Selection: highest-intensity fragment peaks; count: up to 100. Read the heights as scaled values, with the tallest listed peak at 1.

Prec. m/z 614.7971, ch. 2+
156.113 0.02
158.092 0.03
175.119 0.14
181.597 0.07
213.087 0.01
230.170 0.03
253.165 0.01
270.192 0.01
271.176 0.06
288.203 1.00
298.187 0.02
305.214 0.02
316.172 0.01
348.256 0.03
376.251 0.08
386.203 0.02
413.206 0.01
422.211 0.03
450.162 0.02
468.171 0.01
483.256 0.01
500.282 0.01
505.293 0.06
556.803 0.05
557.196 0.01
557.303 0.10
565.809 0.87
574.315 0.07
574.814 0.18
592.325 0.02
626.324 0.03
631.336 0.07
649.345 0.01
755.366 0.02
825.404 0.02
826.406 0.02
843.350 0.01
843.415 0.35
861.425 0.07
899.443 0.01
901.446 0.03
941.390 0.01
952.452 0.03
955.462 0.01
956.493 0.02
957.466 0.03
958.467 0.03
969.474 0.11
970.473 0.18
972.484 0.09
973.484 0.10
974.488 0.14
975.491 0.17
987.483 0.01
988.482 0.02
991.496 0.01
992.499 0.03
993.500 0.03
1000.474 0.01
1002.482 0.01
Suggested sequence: [+304.2071]-AES[+79.9663]GPDLR, 0.99
Mods: a TMTpro tag on the N-terminus and phosphorylation on S3 | Mass error: -2.0 ppm | Intensity explained: 64% | Cleavages seen: 6 of 7 | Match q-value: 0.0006
Peak identities:
158.092 → y1-NH3
175.119 → y1
213.087 → PD internal
270.192 → y2-H2O
271.176 → y2-NH3
288.203 → y2
305.214 → whole tag
348.256 → a1
376.251 → b1
386.203 → y3-NH3
483.256 → y4-NH3
500.282 → y4
505.293 → b2
557.303 → y5
565.809 → p-H3PO4^2
574.315 → b3-H3PO4
626.324 → y6-H3PO4
631.336 → b4-H3PO4
755.366 → y7-H3PO4
843.415 → b6-H3PO4
941.390 → b6
956.493 → b7-H3PO4

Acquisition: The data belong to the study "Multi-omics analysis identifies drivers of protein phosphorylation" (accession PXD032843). Origin (species): Mus musculus. Experimental condition: strain: Collaborative Cross strains (mixed in multiplex); material: heart; treatment: fasted 6 hours; extract: Fe-NTA phosphopeptide enrichment; multiplexed samples: male and female mice of 58 Collaborative Cross strains plus pooled reference. The digest was prepared with trypsin. Fragmentation was carried out by HCD.